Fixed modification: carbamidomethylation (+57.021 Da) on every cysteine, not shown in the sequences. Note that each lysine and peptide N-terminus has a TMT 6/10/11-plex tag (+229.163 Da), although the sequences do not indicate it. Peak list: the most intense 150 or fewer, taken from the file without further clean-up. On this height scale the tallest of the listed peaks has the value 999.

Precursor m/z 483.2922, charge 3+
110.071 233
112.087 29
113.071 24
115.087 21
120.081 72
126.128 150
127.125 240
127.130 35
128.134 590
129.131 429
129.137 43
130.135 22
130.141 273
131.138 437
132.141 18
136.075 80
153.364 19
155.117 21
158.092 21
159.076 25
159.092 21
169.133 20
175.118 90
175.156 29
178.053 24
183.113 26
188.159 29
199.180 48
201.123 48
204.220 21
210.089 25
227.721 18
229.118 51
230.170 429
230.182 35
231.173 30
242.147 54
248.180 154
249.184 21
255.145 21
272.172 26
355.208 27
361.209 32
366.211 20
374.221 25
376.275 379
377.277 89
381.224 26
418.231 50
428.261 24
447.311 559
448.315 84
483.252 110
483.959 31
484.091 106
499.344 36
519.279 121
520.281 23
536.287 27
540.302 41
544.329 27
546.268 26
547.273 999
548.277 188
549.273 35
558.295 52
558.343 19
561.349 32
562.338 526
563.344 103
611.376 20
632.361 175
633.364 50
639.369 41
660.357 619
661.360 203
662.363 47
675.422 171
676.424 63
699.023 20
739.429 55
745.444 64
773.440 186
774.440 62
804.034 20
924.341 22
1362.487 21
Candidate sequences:
* MGEIIIDAK (confidence 0.99)
Formula: C59[13C]8H116N12[15N]2O18S | Theoretical neutral mass: 1446.8522 Da | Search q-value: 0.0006 | Order taken from the database: none
Peak annotations:
- 547.273: b3+
- 660.357: b4+
- 128.134: tag reporter
- 447.311: y2+
- 562.338: y3+
- 131.138: tag reporter
- 129.131: tag reporter
- 230.170: cleaved tag
- 376.275: y1+
- 130.141: tag reporter
- 127.125: tag reporter
- 661.360: b4+ isotope
- 548.277: b3+ isotope
- 773.440: b5+
- 632.361: a4+
- 675.422: y4+
- 126.128: tag reporter
- 519.279: a3+
- 563.344: y3+ isotope
- 377.277: y1+ isotope
- 448.315: y2+ isotope
- 745.444: a5+
- 676.424: y4+ isotope
- 774.440: b5+ isotope
- 229.118: internal ID
- 418.231: b2+
- 633.364: a4+ isotope
- 201.123: internal ID-CO
- 662.363: b4+ 2nd isotope
- 129.137: tag reporter
- 127.130: tag reporter
- 361.209: b1+
- 231.173: cleaved tag isotope
- 544.329: y8++
- 520.281: a3+ isotope
- 130.135: tag reporter
- 132.141: tag reporter isotope

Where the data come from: Enzyme used for proteolysis: trypsin.